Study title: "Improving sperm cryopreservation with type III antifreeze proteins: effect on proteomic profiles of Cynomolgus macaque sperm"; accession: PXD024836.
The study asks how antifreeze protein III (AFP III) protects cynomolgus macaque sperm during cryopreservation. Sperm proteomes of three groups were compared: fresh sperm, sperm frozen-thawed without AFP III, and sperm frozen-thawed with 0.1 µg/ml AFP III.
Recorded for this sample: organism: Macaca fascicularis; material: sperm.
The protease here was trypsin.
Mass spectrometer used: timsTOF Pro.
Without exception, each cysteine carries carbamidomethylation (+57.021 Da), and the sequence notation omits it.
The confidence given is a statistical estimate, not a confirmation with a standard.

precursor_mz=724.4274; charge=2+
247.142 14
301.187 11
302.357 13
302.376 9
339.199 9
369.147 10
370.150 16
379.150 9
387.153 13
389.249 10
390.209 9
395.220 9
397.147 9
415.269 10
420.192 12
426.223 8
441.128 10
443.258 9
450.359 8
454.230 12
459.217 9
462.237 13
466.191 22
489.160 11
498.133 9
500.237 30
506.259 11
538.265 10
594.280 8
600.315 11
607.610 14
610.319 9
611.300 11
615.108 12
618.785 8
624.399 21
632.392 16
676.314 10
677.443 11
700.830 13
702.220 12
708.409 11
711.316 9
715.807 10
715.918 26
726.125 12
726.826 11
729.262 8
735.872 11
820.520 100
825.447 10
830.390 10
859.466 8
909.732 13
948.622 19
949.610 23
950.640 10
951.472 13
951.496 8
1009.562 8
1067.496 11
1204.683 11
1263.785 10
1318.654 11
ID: NASNLKPVPLIGPK [0.90]
Chemical formula: C66H114N18O18 | Theoretical neutral mass: 1446.8558 Da | Precursor mass error: -10.8 ppm | Matched intensity: 32% | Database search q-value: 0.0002 | Precursor neutral mass: 1446.840 Da | Stretches of unproven order: N1-N4, P7-V8, P9-I11, P13-K14
Matched peaks: 301.187 (y3); 369.147 (b4-H2O); 387.153 (b4); 443.258 (internal SNLK); 500.237 (b5); 610.319 (b6-H2O); 611.300 (b6-NH3); 624.399 (y6); 715.918 (precursor-NH3++); 820.520 (y8); 948.622 (y9); 1204.683 (b12)